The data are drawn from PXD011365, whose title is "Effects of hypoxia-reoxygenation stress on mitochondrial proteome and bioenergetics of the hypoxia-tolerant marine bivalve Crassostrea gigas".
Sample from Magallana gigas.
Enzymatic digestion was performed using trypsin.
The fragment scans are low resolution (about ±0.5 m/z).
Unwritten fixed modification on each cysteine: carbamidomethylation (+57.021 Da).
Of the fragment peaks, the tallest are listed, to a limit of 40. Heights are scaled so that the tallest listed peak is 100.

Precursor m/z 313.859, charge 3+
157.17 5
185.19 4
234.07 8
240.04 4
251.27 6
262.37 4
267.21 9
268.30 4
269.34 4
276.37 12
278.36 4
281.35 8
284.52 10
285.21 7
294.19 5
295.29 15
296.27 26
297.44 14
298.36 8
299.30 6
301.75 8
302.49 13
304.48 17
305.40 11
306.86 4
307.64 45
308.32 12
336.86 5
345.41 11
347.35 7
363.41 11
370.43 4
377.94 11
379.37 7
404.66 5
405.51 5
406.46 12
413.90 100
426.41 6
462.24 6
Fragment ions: b2 = 251.27, y5(2+) = 281.35, parent-H2O(3+) = 307.64, y3 = 347.35, b3 = 379.37, y7(2+) = 413.90
Best candidate: IHKVDISK (prob. 99%)
Mods: none | Backbone bonds with an ion: 4 of 7 | Precursor neutral mass: 938.555 Da | Order not shown by the fragments: V4-D5, I6-K8